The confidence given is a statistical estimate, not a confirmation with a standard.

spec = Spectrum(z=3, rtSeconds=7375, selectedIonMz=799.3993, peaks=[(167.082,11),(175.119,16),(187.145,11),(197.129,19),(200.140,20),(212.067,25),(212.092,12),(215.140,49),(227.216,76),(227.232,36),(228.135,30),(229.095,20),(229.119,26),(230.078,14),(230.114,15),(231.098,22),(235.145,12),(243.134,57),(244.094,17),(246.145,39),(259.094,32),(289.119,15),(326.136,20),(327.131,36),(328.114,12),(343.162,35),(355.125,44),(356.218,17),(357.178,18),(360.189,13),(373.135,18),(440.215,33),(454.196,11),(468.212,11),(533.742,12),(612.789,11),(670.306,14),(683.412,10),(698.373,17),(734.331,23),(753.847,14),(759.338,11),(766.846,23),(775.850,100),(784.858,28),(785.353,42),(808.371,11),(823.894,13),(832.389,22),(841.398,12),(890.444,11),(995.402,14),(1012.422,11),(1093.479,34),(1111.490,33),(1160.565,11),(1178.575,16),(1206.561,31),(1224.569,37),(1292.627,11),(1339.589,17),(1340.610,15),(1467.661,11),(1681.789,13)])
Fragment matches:
  246.145 y2
  360.189 y3
  259.094 b2
  373.135 b3
  1012.422 b8
  1111.490 b9
  1224.569 b10
  612.789 b10^2
  1339.589 b11
  670.306 b11^2
  1467.661 b12
  734.331 b12^2
  784.858 b13^2
  1681.789 b14
  841.398 b14^2
  228.135 y2-18
  229.119 y2-17
  343.162 y3-17
  698.373 y6-17
  890.444 y15-17^2
  355.125 b3-18
  468.212 b4-18
  995.402 b8-17
  1093.479 b9-18
  1160.565 b10-64
  1206.561 b10-18
  775.850 b13-18^2
  832.389 b14-18^2
  231.098 a2
  187.145 internal TL-28
  197.129 internal TL-18
  215.140 internal TL
  229.095 internal NN
  230.114 internal QT
  243.134 internal LE
  244.094 internal EN
  356.218 internal LLE
  357.178 internal ENL
  785.353 b13^2+i
Interpretation: EENLNM[+15.9949]HQVLDQTLLELNNL (99%)
Molecular formula: C101H166N28O37S | Precursor mass error: +3.0 ppm | Explained intensity: 67% | Source protein: Tropomyosin 2 (beta) (tpm2, A0A0R4IM99) | Location: 265-284 | Protein's organism: Danio rerio

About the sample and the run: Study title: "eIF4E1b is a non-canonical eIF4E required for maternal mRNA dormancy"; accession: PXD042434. Sample species: Danio rerio. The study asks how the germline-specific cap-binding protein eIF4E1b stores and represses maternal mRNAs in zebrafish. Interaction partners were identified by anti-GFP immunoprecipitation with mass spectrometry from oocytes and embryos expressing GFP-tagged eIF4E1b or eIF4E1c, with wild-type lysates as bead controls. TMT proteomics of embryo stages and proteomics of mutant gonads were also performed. The protease used was trypsin. Fragmentation was done with HCD.